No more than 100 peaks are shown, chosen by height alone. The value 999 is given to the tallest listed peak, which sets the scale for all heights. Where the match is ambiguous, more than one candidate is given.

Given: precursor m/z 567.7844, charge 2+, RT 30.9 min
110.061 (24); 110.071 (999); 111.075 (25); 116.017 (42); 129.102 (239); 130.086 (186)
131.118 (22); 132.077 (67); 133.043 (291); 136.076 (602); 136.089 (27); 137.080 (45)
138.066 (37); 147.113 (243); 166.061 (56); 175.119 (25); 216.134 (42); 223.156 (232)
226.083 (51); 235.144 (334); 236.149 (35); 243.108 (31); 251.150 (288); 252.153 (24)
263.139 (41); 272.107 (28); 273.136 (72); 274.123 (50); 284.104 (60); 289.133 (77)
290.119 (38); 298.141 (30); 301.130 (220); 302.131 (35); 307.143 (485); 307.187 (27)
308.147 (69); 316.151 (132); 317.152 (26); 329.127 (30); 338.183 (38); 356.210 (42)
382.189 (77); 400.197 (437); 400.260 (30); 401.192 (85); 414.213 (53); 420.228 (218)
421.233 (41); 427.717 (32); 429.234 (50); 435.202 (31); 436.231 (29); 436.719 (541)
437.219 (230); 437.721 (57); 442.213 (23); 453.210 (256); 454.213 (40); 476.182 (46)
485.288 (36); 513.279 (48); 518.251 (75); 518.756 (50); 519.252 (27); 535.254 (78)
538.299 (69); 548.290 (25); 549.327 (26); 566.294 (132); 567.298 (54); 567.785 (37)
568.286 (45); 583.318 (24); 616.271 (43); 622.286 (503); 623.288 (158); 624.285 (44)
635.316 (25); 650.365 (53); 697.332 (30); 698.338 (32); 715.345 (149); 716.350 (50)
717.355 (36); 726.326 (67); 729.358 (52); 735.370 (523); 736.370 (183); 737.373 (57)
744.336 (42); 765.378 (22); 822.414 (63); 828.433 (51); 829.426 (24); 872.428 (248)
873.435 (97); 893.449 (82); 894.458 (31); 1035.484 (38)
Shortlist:
- VYHLSDLC(cam)K, probability 0.99
Modified residues: carbamidomethylation on C8
Formula: C50H79N13O15S
Precursor error: +0.3 ppm
Matched intensity: 84%
Backbone bonds with an ion: 8 of 8
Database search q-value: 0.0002
Source protein: Immunoglobulin J chain (JCHAIN, P01591)
Protein positions: 84-92
Organism: Homo sapiens
Precursor neutral mass: 1133.554 Da
Peptide ends: one end was not made by the enzyme
Order not fixed by the main ion series: none
Assigned peaks: 110.07 is imm(H); 111.08 is imm(H) iso1; 129.10 is y1-H2O; 130.09 is y1-NH3; 133.04 is imm(C(cam)); 136.08 is imm(Y); 137.08 is imm(Y) iso1; 147.11 is y1; 223.16 is HL-CO internal; 235.14 is a2; 236.15 is a2 iso1; 251.15 is HL internal; 252.15 is HL internal iso1; 263.14 is b2; 273.14 is YH-CO internal; 274.12 is LC(cam) internal; 289.13 is y2-H2O; 290.12 is y2-NH3; 298.14 is LSD-H2O internal; 301.13 is YH internal; 302.13 is YH internal iso1; 307.14 is y2; 308.15 is y2 iso1; 316.15 is LSD internal; 317.15 is LSD internal iso1; 338.18 is HLS internal; 382.19 is b3-H2O; 400.20 is b3; 414.21 is YHL internal; 420.23 is y3; 421.23 is y3 iso1; 427.72 is y7-H2O(2+); 429.23 is LSDL internal; 436.72 is y7(2+); 437.22 is y7(2+) iso1; 437.72 is y7(2+) iso2; 453.21 is HLSD internal; 454.21 is HLSD internal iso1; 476.18 is SDLC(cam) internal; 485.29 is a4; 513.28 is b4; 518.25 is y8(2+); 518.76 is y8(2+) iso1; 535.25 is y4; 567.79 is p(2+); 568.29 is p(2+) iso1; 622.29 is y5; 623.29 is y5 iso1; 697.33 is b6-H2O; 715.35 is b6; 716.35 is b6 iso1; 717.36 is b6 iso2; 735.37 is y6; 736.37 is y6 iso1; 737.37 is y6 iso2; 828.43 is b7; 872.43 is y7; 873.44 is y7 iso1; 1035.48 is y8

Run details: The biological source of the sample is Homo sapiens. Experimental condition: material: urine; method: Orbitrap Exploris 480, FAIMS 3 compensation voltages, 180 min gradient. The protease used was trypsin. Fragment ions were generated by HCD.